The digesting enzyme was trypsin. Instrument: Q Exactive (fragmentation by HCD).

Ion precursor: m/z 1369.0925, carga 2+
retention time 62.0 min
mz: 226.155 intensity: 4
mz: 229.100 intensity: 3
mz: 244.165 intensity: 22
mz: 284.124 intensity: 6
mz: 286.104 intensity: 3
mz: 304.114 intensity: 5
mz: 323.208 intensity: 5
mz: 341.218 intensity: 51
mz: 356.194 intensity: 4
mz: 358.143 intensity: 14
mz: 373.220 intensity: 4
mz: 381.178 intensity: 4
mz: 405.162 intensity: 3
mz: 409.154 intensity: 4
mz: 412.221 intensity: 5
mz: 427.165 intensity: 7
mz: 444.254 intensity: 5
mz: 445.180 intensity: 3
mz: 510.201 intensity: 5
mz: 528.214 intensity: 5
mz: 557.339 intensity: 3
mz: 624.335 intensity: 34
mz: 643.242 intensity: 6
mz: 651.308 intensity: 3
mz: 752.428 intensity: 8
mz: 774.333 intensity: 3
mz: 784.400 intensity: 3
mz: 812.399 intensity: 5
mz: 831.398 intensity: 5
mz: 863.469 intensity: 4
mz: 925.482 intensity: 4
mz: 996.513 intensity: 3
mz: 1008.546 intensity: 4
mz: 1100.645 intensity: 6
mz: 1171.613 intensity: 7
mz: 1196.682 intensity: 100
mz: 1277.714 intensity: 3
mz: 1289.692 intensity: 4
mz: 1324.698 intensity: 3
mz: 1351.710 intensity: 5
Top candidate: C[Pyro-carbamidomethyl]ITSTDIDDDM[Oxidation]NWYQQKPGEPPK (confidence 35%)
Identified fragments:
mz: 226.155 intensity: 4 assignment: y2-H2O
mz: 229.100 intensity: 3 assignment: a2
mz: 244.165 intensity: 22 assignment: y2
mz: 284.124 intensity: 6 assignment: int. PGE
mz: 286.104 intensity: 3 assignment: int. STD-H2O
mz: 304.114 intensity: 5 assignment: int. STD
mz: 323.208 intensity: 5 assignment: y3-H2O
mz: 341.218 intensity: 51 assignment: y3
mz: 356.194 intensity: 4 assignment: n/a
mz: 358.143 intensity: 14 assignment: b3
mz: 373.220 intensity: 4 assignment: n/a
mz: 381.178 intensity: 4 assignment: int. PGEP
mz: 405.162 intensity: 3 assignment: int. TSTD
mz: 409.154 intensity: 4 assignment: n/a
mz: 412.221 intensity: 5 assignment: int. KPGE
mz: 427.165 intensity: 7 assignment: b4-H2O
mz: 444.254 intensity: 5 assignment: n/a
mz: 445.180 intensity: 3 assignment: b4
mz: 510.201 intensity: 5 assignment: n/a
mz: 528.214 intensity: 5 assignment: b5-H2O
mz: 557.339 intensity: 3 assignment: n/a
mz: 624.335 intensity: 34 assignment: y6
mz: 643.242 intensity: 6 assignment: b6-H2O
mz: 651.308 intensity: 3 assignment: n/a
mz: 752.428 intensity: 8 assignment: y7
mz: 774.333 intensity: 3 assignment: b7
mz: 784.400 intensity: 3 assignment: n/a
mz: 812.399 intensity: 5 assignment: n/a
mz: 831.398 intensity: 5 assignment: n/a
mz: 863.469 intensity: 4 assignment: y8-NH3
mz: 925.482 intensity: 4 assignment: n/a
mz: 996.513 intensity: 3 assignment: n/a
mz: 1008.546 intensity: 4 assignment: y9
mz: 1100.645 intensity: 6 assignment: n/a
mz: 1171.613 intensity: 7 assignment: y10
mz: 1196.682 intensity: 100 assignment: n/a
mz: 1277.714 intensity: 3 assignment: n/a
mz: 1289.692 intensity: 4 assignment: n/a
mz: 1324.698 intensity: 3 assignment: n/a
mz: 1351.710 intensity: 5 assignment: n/a